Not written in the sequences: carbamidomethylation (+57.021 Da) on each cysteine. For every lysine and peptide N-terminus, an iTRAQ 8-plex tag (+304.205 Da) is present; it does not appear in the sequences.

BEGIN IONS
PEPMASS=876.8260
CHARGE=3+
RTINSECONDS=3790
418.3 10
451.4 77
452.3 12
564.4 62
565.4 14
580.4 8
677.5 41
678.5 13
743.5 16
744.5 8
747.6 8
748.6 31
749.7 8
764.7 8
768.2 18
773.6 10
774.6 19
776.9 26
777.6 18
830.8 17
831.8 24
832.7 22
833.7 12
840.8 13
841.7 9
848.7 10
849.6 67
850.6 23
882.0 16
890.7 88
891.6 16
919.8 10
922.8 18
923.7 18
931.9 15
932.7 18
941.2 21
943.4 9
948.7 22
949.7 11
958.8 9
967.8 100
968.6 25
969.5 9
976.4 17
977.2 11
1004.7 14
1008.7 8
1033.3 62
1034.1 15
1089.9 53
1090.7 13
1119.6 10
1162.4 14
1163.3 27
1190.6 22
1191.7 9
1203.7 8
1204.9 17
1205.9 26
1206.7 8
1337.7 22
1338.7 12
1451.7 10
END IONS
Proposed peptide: IENLTEDAFNTQVTALIK
Conf.: 99%
Molecular formula: C103[13C]14H194N28[15N]2O37 | Calculated mass: 2627.4632 Da | Share of listed intensity explained: 63% | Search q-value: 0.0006 | Measured neutral mass: 2627.456 Da
Peak identities: {"b1": 418.3, "y1": 451.4, "y1 13C": 452.3, "y2": 564.4, "y2 13C": 565.4, "y3": 677.5, "y3 13C": 678.5, "y4": 748.6, "y4 13C": 749.7, "b11-H2O²⁺": 768.2, "b4": 774.6, "b11²⁺": 776.9, "y5": 849.6, "y5 13C": 850.6, "b13²⁺": 890.7, "b14²⁺": 941.2, "y6": 948.7, "y6 13C": 949.7, "b15-H2O²⁺": 967.8, "b6": 1004.7, "b16²⁺": 1033.3, "b17²⁺": 1089.9, "b7": 1119.6, "b8": 1190.6, "b8 13C": 1191.7, "b9": 1337.7, "b9 13C": 1338.7, "b10": 1451.7}

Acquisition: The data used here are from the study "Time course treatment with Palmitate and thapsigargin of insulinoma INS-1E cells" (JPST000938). The sample was taken from Rattus rattus. Conditions of this sample: material: INS-1E insulinoma cells; strain: INS-1E. Proteins were proteolysed with trypsin. The spectra come from LTQ Orbitrap Velos, and fragmentation was by CID. Low-resolution MS/MS; allow 0.5 m/z on fragment masses.